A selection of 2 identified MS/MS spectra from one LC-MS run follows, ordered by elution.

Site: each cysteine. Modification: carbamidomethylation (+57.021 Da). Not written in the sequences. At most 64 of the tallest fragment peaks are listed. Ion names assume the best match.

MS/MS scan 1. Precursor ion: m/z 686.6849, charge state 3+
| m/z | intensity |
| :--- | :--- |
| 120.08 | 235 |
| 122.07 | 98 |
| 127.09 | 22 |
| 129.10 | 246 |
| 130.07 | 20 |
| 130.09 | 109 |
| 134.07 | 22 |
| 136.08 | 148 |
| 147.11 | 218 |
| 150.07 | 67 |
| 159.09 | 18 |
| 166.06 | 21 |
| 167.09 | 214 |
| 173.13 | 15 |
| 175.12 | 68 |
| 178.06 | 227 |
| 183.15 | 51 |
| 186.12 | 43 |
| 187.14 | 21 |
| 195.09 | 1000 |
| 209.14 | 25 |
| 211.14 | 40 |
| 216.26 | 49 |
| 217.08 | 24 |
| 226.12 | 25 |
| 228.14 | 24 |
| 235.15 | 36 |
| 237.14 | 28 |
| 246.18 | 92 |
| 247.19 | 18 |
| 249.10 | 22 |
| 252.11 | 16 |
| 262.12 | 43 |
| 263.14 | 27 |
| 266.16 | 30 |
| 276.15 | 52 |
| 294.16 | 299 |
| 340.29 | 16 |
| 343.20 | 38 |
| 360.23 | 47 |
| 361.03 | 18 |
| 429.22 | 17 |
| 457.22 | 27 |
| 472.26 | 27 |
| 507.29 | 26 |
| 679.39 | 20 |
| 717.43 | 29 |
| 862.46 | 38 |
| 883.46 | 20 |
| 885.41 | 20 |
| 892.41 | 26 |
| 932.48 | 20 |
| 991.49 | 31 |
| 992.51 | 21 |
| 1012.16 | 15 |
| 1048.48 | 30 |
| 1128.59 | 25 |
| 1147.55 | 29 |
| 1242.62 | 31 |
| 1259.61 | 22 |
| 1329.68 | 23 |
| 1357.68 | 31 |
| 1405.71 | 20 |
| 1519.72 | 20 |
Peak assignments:
Imm-F 120.08
y1-18 129.10
y1-17 130.09
Imm-Y 136.08
y1 147.11
a2 167.09
PL-28 internal 183.15
b2 195.09
HV-28 internal 209.14
PL internal 211.14
SE internal 217.08
VY-28 internal 235.15
HV internal 237.14
y2 246.18
FN internal 262.12
VY internal 263.14
a3 266.16
b3-18 276.15
b3 294.16
y3-17 343.20
y3 360.23
a4 429.22
b4 457.22
PLFN internal 472.26
y4 507.29
y6 717.43
y16^2 932.48
Top candidate: GHVYSEEQRPGTPLFNVK (confidence 90%)
Modified residues: none
Chemical formula: C92H140N26O28
Calculated mass: 2057.0330 Da
Protein's organism: Aspergillus fumigatus
Observed mass: 2057.033 Da

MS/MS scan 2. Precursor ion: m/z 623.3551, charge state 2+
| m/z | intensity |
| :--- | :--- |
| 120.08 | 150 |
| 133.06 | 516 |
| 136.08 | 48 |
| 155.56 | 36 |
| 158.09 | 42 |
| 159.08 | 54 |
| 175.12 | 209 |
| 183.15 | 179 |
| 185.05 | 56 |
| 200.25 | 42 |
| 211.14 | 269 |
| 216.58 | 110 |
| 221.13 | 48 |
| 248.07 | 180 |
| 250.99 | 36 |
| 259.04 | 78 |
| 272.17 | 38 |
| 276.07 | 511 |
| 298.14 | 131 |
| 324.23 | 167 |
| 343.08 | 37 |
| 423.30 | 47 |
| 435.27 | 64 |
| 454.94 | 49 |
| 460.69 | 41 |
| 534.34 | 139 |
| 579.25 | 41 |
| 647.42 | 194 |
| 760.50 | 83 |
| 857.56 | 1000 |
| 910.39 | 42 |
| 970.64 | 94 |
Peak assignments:
Imm-F 120.08
y1-17 158.09
y1 175.12
LP-28 internal 183.15
LP internal 211.14
a2 248.07
b2 276.07
LPL internal 324.23
y3 435.27
y4 534.34
y5 647.42
y6 760.50
y7 857.56
y8 970.64
Top candidate: DCLPLIVFIR (confidence 99%)
Modified residues: only the fixed ones
Chemical formula: C58H96N14O14S
Calculated mass: 1244.6951 Da
Protein's organism: Aspergillus fumigatus
Observed mass: 1244.696 Da

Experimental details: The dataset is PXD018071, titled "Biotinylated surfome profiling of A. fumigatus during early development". Organism(s): Aspergillus fumigatus CEA10. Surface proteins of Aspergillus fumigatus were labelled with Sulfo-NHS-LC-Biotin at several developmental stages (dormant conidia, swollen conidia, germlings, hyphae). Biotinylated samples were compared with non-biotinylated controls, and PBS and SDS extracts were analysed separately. The sample: strain: CEA10; extract: SDS buffer extract. The proteins were cleaved with trypsin. What were the spectra measured on? Q Exactive HF.